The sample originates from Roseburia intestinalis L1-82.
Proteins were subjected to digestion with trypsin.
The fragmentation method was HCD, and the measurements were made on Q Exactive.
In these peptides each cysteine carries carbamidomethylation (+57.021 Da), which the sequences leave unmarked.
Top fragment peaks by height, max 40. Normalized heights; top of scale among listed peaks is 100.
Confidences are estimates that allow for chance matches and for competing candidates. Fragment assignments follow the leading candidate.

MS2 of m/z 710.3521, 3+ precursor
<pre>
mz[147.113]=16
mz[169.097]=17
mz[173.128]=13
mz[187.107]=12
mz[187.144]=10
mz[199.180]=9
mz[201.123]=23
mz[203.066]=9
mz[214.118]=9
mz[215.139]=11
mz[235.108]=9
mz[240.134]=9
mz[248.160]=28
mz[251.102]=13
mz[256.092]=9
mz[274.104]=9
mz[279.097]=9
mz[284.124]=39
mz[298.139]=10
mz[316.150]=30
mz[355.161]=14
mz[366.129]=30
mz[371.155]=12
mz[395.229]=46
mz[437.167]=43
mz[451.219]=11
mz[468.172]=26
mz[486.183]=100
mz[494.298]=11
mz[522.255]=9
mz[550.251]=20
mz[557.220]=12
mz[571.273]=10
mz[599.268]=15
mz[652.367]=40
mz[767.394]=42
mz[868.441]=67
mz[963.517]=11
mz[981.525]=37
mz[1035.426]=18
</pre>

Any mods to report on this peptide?
Modifications to report: none.

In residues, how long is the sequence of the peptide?
Number of residues: 20.

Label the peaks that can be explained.
y1 (147.113), y2 (248.160), y3 (395.229), y4 (494.298), y6 (652.367), y7 (767.394), y8 (868.441), y9 (981.525), b2 (201.123), b3 (316.150), b5 (550.251), b10 (1035.426), y9-H2O (963.517), b3-H2O (298.139), a2 (173.128), a5 (522.255), int AP (169.097), int LT-CO (187.144), int SD (203.066), int LT (215.139), int YA (235.108), int APA (240.134), int DY-CO (251.102), int ADS-H2O (256.092), int ADS (274.104), int DY (279.097), int PAD (284.124), int APAD (355.161), int SDY (366.129), int PADS (371.155), int SDYA (437.167), int PADSD (486.183), int PADSDI (599.268)

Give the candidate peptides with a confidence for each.
ISDYAPADSDILTDGTVFTK
Confidence in the match: very high

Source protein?
ABC transporter, solute-binding protein (RIL182_01477, C7GF55), residues 182 to 201.

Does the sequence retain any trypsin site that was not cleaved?
None.

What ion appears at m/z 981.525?
Peak m/z 981.525 -> y9: the last 9 residues (LTDGTVFTK), charge 1+.

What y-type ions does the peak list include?
y1, y2, y3, y4, y6, y7, y8 and y9.